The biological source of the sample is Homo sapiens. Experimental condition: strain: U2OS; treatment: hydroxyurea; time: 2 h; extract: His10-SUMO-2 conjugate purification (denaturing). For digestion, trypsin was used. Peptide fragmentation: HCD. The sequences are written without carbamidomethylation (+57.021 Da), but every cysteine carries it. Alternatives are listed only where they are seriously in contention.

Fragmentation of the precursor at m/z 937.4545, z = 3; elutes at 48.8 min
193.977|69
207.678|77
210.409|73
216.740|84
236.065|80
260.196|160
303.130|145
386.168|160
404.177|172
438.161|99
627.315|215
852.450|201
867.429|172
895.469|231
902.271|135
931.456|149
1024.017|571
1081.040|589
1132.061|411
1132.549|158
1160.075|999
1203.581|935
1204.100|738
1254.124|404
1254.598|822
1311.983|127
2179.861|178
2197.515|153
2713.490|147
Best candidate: SSQTSGTNEQSSAIVSARDSEQVAELK picked at isotope +1 [90%]
Calculated mass: 2808.3373 Da
Explained intensity: 52%
Backbone bonds with an ion: 7 of 26
Taxon: Homo sapiens
Measured neutral mass: 2809.342 Da (M+1 peak)
Order taken from the database: S1-Q3, G6-T7, E9-Q10, S11-E25, L26-K27
Fragment assignments: 260.196 (y2), 895.469 (y17++), 1024.017 (y19++), 1081.040 (y20++), 1160.075 (y22++), 1203.581 (y23++), 1254.124 (y24++), 303.130 (b3), 404.177 (b4), 386.168 (b4-H2O)